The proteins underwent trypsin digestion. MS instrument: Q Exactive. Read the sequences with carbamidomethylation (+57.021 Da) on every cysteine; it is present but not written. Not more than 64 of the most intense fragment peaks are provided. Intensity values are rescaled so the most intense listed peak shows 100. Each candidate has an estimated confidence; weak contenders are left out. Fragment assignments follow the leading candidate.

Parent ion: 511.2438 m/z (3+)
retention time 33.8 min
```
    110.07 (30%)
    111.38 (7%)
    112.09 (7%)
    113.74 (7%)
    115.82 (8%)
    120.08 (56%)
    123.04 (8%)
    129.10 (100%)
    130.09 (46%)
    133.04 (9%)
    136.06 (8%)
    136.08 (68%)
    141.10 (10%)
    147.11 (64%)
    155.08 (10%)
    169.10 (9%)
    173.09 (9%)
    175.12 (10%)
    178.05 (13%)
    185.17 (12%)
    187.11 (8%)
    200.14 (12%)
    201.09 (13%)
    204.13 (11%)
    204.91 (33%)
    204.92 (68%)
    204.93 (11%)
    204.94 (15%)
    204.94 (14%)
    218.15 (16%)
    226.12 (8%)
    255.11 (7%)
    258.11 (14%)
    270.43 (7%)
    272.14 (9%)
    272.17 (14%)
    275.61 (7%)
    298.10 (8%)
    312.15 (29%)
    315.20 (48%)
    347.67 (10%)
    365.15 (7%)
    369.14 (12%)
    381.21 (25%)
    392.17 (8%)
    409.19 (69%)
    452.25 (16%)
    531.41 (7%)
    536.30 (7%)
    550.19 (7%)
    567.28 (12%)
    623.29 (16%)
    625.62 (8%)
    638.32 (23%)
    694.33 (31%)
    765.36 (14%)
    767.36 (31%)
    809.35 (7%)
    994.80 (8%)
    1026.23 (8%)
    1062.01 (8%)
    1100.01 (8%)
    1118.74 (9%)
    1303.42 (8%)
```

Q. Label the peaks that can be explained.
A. 147.11 is y1 +K, 218.15 is y2 +A, 381.21 is y3 +Y, 452.25 is y4 +A, 567.28 is y5 +D, 638.32 is y6 +A, 767.36 is y7 +E, 272.14 is b2 +DR, 409.19 is b3 +H, 623.29 is b5 +VD, 312.15 is b5^2, 694.33 is b6 +A, 347.67 is b6^2, 765.36 is b7 +A, 129.10 is y1-18, 130.09 is y1-17, 200.14 is y2-18, 255.11 is b2-17, 392.17 is b3-17, 173.09 is int AE-28, 201.09 is int AE, 258.11 is int DAA, 110.07 is imm. H, 112.09 is imm. R-17, 136.08 is imm. Y

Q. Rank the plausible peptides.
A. DRHVDAAEADAYAK
Estimated probability: 99%

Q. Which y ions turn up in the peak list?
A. y1, y2, y3, y4, y5, y6 and y7.

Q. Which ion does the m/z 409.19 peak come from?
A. m/z: 409.19 | Ion: b3 | Description: the first 3 residues (DRH), charge 1+

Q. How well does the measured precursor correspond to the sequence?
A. Calc. m/z 511.2427, error +2.1 ppm.

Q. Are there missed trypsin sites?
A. Missed cleavages: 1; C-terminal to R2.